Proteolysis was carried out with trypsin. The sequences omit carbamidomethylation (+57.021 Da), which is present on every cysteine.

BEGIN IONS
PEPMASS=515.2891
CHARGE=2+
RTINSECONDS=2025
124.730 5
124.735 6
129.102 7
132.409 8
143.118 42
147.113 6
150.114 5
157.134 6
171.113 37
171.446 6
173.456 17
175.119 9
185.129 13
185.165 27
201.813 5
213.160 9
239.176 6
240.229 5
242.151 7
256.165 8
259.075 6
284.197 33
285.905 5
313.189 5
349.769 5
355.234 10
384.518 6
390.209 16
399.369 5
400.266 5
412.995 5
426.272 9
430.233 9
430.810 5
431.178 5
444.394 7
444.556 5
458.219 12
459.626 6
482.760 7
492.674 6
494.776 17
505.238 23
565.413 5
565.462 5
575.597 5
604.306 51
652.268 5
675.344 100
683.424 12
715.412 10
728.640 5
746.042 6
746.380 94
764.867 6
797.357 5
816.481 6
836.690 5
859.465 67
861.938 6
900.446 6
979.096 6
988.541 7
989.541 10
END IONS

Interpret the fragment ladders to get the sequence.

Neutral precursor mass: 1028.564 Da, from m/z 515.2891 at charge 2+.

The y-ion series, read from the C-terminus, with a start of 19.018 (water plus a proton):
y1 175.119: +156.101 = R
y3 390.209: +215.090 = possibly N + T, or Q + S
y4 505.238: +115.029 = D
y5 604.306: +99.068 = V
y6 675.344: +71.038 = A
y7 746.380: +71.036 = A
y8 859.465: +113.085 = L/I
Difference between MH+ and the last y ion: 170.11 = possibly A + V, or G + L/I

The b ladder begins at 1.007 (a proton) and is read from the N-terminus:
b2 171.113: +170.106 = possibly A + V, or G + L/I
b3 284.197: +113.084 = L/I
b4 355.234: +71.037 = A
b5 426.272: +71.038 = A

These steps get as far as (170.106 Da)LAAVD(215.090 Da)R, leaving the gaps open. I and L are not distinguished.

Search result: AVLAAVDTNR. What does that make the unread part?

170.106 Da is AV, whose residues add up to 170.106.
215.090 Da is TN, whose residues add up to 215.091.
The whole peptide comes to 1028.561 Da, against 1028.564 measured.

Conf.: firm, 99%
Labelled peaks: y(1) 175.119, y(3) 390.209, y(4) 505.238, y(5) 604.306, y(6) 675.344, y(7) 746.380, y(8) 859.465, y(8)^2 430.233, b(2) 171.113, b(3) 284.197, b(4) 355.234, b(5) 426.272, a(2) 143.118, LA-CO internal 157.134, LA internal 185.129, VL-CO internal 185.165, VL internal 213.160, AAV internal 242.151, LAA internal 256.165